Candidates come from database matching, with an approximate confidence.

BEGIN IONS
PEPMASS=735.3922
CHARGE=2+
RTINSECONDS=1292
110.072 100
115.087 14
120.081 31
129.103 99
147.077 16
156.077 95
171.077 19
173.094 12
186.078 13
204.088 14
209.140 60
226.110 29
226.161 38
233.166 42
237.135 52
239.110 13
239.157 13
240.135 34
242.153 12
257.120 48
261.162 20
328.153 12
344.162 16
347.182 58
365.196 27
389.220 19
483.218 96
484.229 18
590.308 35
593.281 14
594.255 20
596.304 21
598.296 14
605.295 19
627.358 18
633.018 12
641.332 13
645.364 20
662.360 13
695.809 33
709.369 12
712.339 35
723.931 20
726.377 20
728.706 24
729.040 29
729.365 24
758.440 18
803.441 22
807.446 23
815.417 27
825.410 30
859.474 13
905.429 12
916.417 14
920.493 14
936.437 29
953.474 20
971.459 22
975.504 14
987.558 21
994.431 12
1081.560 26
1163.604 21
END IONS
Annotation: 110.072 imm(H) | 120.081 imm(F) | 156.077 y1 | 233.166 a2 | 239.110 y2-H2O | 257.120 y2 | 261.162 b2 | 328.153 internal PET | 389.220 b3 | 483.218 y4 | 594.255 y5-NH3 | 596.304 y10-H2O++ | 627.358 b5-H2O | 645.364 b5 | 712.339 y6 | 726.377 precursor-H2O++ | 825.410 y7 | 936.437 y8-NH3 | 953.474 y8 | 987.558 b8 | 1081.560 y9
Hits:
1. FLQKQLTQPETH, confident
Theoretical neutral mass: 1468.7674 Da
Precursor error: +1.6 ppm
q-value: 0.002
Neutral mass: 1468.770 Da
Probably co-isolated: HVQPQPQPKPQVQLHVQSQ [z=3] - 147.077 y1 | 237.135 b2 | 365.196 b3 | 590.308 b5 | 598.296 y5 | 815.417 b7

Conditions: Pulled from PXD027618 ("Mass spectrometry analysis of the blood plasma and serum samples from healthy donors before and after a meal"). Sample: Homo sapiens. The sample: material: blood serum; clinical group: healthy; extract: endogenous peptides (below 10 kDa ultrafiltrate, C18 desalted). No enzymatic digestion preceded the measurement of these peptides. Measured on Q Exactive HF.